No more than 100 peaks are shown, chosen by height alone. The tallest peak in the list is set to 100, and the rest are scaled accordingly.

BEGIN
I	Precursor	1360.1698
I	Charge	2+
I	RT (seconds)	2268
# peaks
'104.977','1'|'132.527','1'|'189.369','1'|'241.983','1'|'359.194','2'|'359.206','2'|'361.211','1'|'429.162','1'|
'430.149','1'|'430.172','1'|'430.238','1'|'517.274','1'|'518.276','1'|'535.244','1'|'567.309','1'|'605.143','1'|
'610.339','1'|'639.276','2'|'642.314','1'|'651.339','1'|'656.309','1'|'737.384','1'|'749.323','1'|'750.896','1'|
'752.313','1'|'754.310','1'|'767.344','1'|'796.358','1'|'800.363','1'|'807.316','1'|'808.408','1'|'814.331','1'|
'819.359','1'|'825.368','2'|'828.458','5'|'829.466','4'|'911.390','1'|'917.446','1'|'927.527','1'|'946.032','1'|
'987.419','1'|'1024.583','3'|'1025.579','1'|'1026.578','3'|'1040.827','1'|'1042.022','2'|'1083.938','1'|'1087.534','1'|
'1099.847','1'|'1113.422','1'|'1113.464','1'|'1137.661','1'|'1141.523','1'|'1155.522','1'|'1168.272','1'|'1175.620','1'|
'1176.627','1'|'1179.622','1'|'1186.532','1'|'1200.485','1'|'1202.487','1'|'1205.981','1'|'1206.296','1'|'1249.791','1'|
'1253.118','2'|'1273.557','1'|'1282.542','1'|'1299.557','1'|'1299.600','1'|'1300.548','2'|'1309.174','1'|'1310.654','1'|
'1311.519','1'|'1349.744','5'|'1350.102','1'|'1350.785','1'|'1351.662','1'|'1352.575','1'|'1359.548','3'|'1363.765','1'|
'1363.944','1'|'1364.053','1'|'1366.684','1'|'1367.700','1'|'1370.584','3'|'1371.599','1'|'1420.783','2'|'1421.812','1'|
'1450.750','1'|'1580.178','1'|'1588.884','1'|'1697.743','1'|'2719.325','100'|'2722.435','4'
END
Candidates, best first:
- SQFFEQGSSDSVAPDLPVPTLSAPSR (0.90)
Modifications: none; Elemental formula: C119H183N31O42; Calculated monoisotopic mass: 2718.3137 Da; Share of listed intensity explained: 70%; Backbone bonds with an ion: 14 of 25; Source protein: LIM domain only 7 (Lmo7, E9PYF4)
Peak annotations: 359.206 y3 | 430.238 y4 | 517.274 y5 | 828.458 y8 | 927.527 y9 | 1024.583 y10 | 1137.661 y11 | 1349.744 y13 | 1420.783 y14 | 639.276 b5 | 767.344 b6 | 911.390 b8 | 1113.464 b10 | 1200.485 b11 | 1299.557 b12 | 1370.584 b13 | 1588.884 y16-H2O | 749.323 b6-H2O | 1282.542 b12-NH3 | 1352.575 b13-H2O | 1351.662 prec-NH3++ | 2719.325 prec | 518.276 y5 13C | 829.466 y8 13C | 1025.579 y10 13C

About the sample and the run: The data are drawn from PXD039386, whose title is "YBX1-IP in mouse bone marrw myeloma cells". The sample was taken from Mus musculus. Recorded for this sample: material: bone marrow myeloma cells; treatment: immunoprecipitation with anti-YBX1 antibody; extract: YBX1 immunoprecipitate, in-gel trypsin digest. Enzymatic digestion was performed using trypsin. The spectra come from Q Exactive HF, and fragmentation was by CID.